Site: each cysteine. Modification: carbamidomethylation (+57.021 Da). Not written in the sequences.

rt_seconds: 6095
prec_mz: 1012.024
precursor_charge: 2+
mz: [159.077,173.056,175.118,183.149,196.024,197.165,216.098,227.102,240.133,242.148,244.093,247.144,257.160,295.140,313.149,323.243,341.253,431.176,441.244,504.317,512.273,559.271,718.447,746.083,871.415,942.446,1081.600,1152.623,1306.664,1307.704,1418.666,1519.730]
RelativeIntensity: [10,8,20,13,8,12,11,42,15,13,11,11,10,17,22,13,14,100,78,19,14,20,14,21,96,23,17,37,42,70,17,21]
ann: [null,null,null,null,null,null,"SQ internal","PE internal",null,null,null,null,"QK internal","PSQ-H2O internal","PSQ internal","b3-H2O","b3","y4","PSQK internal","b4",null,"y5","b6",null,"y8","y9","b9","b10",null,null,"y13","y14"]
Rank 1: KLVYTIEAYAPSQKPEGE - fairly high, 90%
Modified residues: none | Share of listed intensity explained: 68% | Bond coverage: 8 of 17 | Measured neutral mass: 2022.033 Da

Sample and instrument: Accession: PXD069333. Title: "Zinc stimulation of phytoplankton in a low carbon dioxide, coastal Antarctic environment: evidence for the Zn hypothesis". Shipboard incubation experiments with natural coastal Antarctic phytoplankton communities tested whether zinc, iron and vitamin B12 limit growth. Seawater was amended with iron, zinc, B12, combinations, or the iron chelator desferrioxamine B, and the biomass was analysed by metaproteomics to detect zinc and iron stress proteins. Conditions of this sample: organism: marine phytoplankton community (marine metagenome); material: seawater particulate biomass on GFF filter; setting: coastal Antarctic surface ocean, shipboard incubation. Peptides were produced with trypsin as the protease. Data were collected on Orbitrap Fusion.